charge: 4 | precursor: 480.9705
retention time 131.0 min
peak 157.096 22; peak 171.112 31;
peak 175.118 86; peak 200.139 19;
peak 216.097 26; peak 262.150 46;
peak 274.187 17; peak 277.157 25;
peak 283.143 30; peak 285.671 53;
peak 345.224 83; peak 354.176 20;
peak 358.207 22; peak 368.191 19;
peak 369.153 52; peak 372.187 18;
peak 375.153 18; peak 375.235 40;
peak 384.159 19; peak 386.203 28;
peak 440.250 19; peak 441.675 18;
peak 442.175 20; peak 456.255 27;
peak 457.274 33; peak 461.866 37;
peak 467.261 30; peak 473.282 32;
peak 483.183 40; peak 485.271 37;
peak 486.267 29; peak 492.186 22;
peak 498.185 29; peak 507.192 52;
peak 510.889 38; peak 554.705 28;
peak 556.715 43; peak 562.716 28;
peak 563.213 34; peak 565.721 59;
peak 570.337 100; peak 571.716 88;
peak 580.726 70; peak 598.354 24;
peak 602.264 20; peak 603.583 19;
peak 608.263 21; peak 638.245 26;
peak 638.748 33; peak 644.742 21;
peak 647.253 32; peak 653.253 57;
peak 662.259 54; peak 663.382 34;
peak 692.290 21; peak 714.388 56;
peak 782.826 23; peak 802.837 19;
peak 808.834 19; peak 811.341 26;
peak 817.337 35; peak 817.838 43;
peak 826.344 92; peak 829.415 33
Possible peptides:
#1 VGLSGALYFMDGSPQAVR and an iron(III) ion in place of three protons (+52.911 Da), position not fixed by the fragments, 0.90
Observed mass: 1919.853 Da
Peak labels: [(570.337, "y5"), (826.344, "y15(2+)"), (571.716, "y10-18(2+)"), (175.118, "y1"), (345.224, "y3"), (580.726, "y10(2+)"), (653.253, "y11-18(2+)"), (714.388, "y7"), (662.259, "y11(2+)"), (285.671, "y5(2+)"), (507.192, "y9(2+)"), (817.838, "y15-17(2+)"), (485.271, "b6"), (817.337, "y15-18(2+)"), (457.274, "a6"), (473.282, "y4"), (171.112, "int. GL"), (467.261, "b6-18"), (498.185, "y9-18(2+)"), (456.255, "y4-17"), (216.097, "int. SGA"), (277.157, "y5-17(2+)"), (598.354, "b7"), (782.826, "y14(2+)"), (157.096, "b2"), (441.675, "y8(2+)"), (274.187, "y2")]

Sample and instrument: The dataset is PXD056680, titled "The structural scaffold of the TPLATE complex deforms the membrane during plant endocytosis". The analysed material came from Arabidopsis thaliana. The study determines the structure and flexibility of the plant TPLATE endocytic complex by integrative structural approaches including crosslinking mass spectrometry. Digestion protease: trypsin.